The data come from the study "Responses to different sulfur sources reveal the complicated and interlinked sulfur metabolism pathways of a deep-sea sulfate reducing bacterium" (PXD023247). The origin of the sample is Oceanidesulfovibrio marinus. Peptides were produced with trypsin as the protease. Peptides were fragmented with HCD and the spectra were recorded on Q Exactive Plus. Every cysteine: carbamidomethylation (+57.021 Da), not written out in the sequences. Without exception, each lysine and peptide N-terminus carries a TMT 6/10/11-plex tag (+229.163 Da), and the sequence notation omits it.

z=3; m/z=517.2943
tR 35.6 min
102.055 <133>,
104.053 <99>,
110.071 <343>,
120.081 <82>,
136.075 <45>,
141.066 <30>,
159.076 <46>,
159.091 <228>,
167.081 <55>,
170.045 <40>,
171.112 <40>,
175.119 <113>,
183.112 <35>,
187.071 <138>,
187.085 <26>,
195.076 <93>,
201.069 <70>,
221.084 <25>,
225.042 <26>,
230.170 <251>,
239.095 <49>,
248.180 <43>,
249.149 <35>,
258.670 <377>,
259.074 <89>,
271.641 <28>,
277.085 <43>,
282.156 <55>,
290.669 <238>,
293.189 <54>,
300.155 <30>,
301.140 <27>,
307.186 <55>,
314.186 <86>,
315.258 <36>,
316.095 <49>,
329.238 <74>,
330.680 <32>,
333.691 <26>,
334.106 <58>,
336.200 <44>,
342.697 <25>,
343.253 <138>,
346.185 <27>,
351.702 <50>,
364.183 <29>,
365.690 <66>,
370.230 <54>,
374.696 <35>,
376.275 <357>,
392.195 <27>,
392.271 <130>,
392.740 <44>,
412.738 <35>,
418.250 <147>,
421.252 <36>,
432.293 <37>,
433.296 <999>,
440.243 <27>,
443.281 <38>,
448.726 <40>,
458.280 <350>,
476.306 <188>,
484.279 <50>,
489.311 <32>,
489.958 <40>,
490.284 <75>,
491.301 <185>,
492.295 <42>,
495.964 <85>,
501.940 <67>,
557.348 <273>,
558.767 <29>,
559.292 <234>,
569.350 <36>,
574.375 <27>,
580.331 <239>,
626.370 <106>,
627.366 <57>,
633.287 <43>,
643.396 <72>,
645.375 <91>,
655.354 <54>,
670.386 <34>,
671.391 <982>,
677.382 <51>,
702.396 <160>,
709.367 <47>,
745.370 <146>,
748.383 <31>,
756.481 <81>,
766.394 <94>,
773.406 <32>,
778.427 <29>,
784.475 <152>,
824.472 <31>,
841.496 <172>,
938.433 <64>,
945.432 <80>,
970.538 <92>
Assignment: LDVNLGEM[Oxidation]GK
ID confidence: confident, 99%
Modified residues: oxidation on M8 | Error: +1.5 ppm | Intensity explained: 59% | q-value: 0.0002 | Measured neutral mass: 1548.861 Da | Stretches of unproven order: none
Peaks accounted for: Imm-E = 102.055, Imm-M = 104.053, GE-CO internal = 159.076, LG internal = 171.112, GE internal = 187.071, whole tag = 230.170, y(3)-CH4SO++ = 258.670, EM[Oxidation]-H2O internal = 259.074, EM[Oxidation] internal = 277.085, y(3)-NH3++ = 282.156, y(3)++ = 290.669, LGE internal = 300.155, a(1) = 315.258, GEM[Oxidation]-H2O internal = 316.095, GEM[Oxidation] internal = 334.106, b(1) = 343.253, y(4)-H2O++ = 346.185, y(5)-H2O++ = 374.696, y(1) = 376.275, y(2) = 433.296, y(6)++ = 440.243, b(2) = 458.280, b(3) = 557.348, y(3) = 580.331, a(4) = 643.396, y(4)-CH4SO = 645.375, b(4) = 671.391, y(5)-CH4SO = 702.396, y(4) = 709.367, y(5)-H2O = 748.383, a(5) = 756.481, y(5) = 766.394, b(5) = 784.475, b(6)-NH3 = 824.472, b(6) = 841.496, b(7) = 970.538